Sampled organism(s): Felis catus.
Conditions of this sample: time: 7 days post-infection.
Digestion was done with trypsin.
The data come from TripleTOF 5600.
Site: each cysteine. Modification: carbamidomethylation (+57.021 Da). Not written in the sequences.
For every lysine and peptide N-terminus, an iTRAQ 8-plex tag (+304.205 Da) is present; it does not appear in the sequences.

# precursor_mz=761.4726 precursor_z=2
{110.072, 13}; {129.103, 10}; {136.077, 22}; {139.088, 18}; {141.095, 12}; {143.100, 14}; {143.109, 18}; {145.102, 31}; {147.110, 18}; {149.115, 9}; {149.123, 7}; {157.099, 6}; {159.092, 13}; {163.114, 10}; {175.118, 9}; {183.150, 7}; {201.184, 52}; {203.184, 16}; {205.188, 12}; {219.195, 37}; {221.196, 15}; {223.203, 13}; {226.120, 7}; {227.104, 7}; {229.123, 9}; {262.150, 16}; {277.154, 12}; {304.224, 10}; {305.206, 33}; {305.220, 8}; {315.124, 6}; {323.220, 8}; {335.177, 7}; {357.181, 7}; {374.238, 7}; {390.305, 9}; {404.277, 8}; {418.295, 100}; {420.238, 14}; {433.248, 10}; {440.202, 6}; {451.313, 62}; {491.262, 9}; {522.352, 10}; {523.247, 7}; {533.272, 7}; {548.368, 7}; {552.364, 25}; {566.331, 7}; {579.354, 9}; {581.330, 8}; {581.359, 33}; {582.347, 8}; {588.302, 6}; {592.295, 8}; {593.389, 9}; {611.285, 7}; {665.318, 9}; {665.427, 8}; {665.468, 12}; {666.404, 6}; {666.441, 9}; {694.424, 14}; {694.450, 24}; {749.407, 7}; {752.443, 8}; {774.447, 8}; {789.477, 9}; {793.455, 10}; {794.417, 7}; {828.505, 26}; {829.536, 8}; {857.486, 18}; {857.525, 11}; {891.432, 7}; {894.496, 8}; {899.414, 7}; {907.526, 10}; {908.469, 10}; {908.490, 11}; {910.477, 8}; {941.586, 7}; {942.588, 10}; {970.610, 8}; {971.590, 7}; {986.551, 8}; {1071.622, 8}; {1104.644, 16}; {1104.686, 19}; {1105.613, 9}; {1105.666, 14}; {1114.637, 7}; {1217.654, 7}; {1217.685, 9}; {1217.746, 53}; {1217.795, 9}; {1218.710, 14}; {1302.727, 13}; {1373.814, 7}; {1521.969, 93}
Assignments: 451.313 [y1 +K], 552.364 [y2 +T], 828.505 [y4 +YL], 941.586 [y5 +L], 1104.644 [y6 +Y], 418.295 [b1 +I], 581.359 [b2 +Y], 694.450 [b3 +L], 857.486 [b4 +Y], 970.610 [b5 +L], 1071.622 [b6 +T], 390.305 [a1], 666.441 [a3], 942.588 [a5], 136.077 [immonium Y]
Assignment: IYLYLTK, probability 0.90
Formula: C60[13C]14H120N14[15N]2O17
Monoisotopic mass: 1520.9428 Da
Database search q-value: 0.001
Neutral mass: 1520.931 Da
Residues whose order the peaks leave open: none